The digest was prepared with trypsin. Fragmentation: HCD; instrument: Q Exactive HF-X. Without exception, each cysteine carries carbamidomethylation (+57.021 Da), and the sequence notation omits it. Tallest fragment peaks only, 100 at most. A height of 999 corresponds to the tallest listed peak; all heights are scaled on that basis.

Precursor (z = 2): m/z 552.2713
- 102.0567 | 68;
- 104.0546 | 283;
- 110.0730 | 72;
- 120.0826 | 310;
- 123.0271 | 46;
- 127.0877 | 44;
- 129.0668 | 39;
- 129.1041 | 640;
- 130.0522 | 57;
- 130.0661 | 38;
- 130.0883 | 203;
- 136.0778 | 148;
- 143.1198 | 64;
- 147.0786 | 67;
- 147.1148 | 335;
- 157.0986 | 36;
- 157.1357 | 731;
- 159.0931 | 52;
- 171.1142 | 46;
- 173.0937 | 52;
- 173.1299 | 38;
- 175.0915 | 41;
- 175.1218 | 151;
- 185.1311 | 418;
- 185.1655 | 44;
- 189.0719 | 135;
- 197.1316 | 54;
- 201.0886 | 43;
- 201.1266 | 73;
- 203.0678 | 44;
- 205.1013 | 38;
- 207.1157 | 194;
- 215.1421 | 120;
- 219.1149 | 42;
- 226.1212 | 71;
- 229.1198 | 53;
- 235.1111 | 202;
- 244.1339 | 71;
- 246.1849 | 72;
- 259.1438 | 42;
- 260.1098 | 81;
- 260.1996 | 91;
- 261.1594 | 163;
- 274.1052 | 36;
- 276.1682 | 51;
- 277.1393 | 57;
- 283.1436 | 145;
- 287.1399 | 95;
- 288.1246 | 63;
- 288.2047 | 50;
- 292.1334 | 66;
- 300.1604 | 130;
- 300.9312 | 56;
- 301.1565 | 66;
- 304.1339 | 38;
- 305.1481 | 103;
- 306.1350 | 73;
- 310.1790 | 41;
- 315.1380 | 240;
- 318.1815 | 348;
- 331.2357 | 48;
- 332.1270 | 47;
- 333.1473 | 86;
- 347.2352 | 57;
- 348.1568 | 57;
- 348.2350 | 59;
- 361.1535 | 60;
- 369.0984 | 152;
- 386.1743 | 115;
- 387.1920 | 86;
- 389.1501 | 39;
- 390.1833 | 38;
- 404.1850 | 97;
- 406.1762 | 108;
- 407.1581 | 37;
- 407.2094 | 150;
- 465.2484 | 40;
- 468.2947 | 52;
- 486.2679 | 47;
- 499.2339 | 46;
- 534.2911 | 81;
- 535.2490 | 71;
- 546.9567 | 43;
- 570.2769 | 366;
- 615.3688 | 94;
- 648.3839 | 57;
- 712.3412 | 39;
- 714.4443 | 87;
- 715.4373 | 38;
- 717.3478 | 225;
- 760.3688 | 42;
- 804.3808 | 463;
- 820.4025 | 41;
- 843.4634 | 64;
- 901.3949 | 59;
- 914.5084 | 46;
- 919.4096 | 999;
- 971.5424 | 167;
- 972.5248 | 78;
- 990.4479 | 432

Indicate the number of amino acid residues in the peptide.
9 residues.

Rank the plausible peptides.
LADSFYMTR (confidence 99%)

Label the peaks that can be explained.
y1+ at 175.1218, y2+ at 276.1682, y3+ at 407.2094, y4+ at 570.2769, y5+ at 717.3478, y6+ at 804.3808, y7+ at 919.4096, y8+ at 990.4479, b2+ at 185.1311, b3+ at 300.1604, b4+ at 387.1920, y2-NH3+ at 259.1438, y3-NH3+ at 390.1833, y7-H2O+ at 901.3949, a2+ at 157.1357, int. DS at 203.0678, int. SF-CO at 207.1157, int. SF at 235.1111, int. ADS at 274.1052, immonium M at 104.0546, immonium F at 120.0826, immonium Y at 136.0778

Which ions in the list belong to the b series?
b2, b3 and b4.